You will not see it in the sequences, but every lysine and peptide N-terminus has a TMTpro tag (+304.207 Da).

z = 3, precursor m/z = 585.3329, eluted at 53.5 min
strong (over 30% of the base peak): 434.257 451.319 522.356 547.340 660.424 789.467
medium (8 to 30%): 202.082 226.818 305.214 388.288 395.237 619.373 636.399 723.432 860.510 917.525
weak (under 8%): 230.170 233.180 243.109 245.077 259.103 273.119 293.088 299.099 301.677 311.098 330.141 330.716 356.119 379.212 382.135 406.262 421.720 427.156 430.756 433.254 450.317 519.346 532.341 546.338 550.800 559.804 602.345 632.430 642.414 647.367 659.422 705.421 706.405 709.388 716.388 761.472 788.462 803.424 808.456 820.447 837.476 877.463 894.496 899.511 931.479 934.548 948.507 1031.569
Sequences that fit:
1. ELIEAGNSNAK | 99%
Elemental formula: C63[13C]14H130N16[15N]4O25 | Theoretical neutral mass: 1752.9867 Da | Mass error: -5.6 ppm | Bonds covered: 10 of 10 | Species: Bdellovibrio bacteriovorus | Measured neutral mass: 1752.977 Da | Residues whose order the peaks leave open: none
Ions assigned:
451.319: y1
522.356: y2
636.399: y3
723.432: y4
837.476: y5
894.496: y6
434.257: b1
547.340: b2
660.424: b3
789.467: b4
860.510: b5
917.525: b6
1031.569: b7
619.373: y3-NH3
705.421: y4-H2O
706.405: y4-NH3
820.447: y5-NH3
877.463: y6-NH3
948.507: y7-NH3
642.414: b3-H2O
899.511: b6-H2O
406.262: a1
519.346: a2
632.430: a3
761.472: a4
202.082: int. NS
243.109: int. AGN
259.103: int. GNS
273.119: int. SNA
330.141: int. AGNS
305.214: intact tag

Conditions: Biological source: Bdellovibrio bacteriovorus HD100. Recorded for this sample: strain: HD100 and K-12 MG1655; material: cell pellet; genotype: wild type; medium: Ca/HEPES buffer. Digestion enzyme: trypsin. Spectra were acquired on Orbitrap Fusion Lumos.